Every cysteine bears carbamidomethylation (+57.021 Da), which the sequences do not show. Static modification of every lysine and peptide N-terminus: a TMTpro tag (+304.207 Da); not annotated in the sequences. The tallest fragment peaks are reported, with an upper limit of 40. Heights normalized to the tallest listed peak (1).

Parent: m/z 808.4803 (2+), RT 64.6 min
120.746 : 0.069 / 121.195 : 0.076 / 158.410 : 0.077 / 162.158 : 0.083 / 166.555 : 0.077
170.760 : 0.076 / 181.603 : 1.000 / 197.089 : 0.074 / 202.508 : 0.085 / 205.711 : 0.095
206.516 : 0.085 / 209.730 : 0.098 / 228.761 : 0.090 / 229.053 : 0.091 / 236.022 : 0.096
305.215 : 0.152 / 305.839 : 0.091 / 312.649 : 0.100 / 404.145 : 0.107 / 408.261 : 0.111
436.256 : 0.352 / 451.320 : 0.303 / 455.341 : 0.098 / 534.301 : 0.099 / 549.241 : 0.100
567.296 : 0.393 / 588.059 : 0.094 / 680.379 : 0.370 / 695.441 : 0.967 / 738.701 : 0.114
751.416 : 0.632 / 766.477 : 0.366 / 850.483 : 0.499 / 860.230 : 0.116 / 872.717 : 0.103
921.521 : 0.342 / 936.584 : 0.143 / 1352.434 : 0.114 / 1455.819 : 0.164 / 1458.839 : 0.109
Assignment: MMIAVAPFK
Confidence: 0.99
Alternatives: nothing close
Elemental formula: C63[13C]14H128N12[15N]4O16S2 | Share of listed intensity explained: 56% | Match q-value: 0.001 | Species: Mus musculus | Precursor neutral mass: 1614.946 Da | Termini: one end was not made by the enzyme
Fragment assignments: cleaved tag = 305.215, a1 = 408.261, b1 = 436.256, y1 = 451.320, b2 = 567.296, b3 = 680.379, y3 = 695.441, b4 = 751.416, y4 = 766.477, b5 = 850.483, b6 = 921.521, y6 = 936.584

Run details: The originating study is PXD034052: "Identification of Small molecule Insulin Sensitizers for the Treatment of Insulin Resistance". Sample organism: Mus musculus. The protease used was trypsin. Instrument: Orbitrap Eclipse, HCD.